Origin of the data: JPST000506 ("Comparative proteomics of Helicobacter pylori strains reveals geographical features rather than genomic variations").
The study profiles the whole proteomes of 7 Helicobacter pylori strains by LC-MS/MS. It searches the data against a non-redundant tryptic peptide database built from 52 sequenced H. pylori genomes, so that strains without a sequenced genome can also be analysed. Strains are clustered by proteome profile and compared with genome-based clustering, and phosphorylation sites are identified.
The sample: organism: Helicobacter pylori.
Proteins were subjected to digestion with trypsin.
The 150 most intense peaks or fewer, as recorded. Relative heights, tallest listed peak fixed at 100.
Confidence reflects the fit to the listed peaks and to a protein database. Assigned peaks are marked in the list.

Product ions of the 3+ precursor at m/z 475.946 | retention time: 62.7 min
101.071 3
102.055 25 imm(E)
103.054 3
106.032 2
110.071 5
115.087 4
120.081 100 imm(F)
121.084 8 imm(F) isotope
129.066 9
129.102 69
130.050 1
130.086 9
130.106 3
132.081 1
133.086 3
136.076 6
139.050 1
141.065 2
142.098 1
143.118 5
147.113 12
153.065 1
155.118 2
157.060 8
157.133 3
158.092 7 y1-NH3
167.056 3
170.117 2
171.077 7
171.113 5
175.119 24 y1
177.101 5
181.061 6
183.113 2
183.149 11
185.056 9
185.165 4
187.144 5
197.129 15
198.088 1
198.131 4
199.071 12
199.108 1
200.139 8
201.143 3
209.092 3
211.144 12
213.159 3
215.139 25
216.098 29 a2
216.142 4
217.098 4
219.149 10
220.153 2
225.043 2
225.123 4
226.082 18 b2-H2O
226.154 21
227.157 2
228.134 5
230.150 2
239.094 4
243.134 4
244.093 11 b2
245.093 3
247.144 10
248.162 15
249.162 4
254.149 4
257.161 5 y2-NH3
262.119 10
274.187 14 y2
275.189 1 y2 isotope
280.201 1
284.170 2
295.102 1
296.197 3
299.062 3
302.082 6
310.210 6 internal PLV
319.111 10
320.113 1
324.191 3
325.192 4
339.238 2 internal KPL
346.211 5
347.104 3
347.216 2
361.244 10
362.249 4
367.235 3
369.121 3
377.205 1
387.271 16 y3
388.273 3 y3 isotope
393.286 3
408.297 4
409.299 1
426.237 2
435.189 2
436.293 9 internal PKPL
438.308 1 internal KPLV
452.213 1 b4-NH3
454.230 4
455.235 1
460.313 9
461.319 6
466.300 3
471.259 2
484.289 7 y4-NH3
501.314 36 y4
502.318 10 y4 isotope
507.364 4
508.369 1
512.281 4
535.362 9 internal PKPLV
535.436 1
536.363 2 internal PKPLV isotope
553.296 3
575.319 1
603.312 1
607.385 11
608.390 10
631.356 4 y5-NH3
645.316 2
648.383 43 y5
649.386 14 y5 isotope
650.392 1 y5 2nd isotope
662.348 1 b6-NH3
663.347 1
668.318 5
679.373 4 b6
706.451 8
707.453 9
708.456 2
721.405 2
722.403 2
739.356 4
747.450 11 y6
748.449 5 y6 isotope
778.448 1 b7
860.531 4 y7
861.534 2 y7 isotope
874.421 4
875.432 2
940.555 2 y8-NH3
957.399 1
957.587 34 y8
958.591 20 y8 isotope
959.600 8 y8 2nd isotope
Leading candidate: NEPKPLVFNIVR
Est. probability: 99%
Monoisotopic mass: 1424.8140 Da | Bond coverage: 9 of 11 | Neutral mass: 1424.816 Da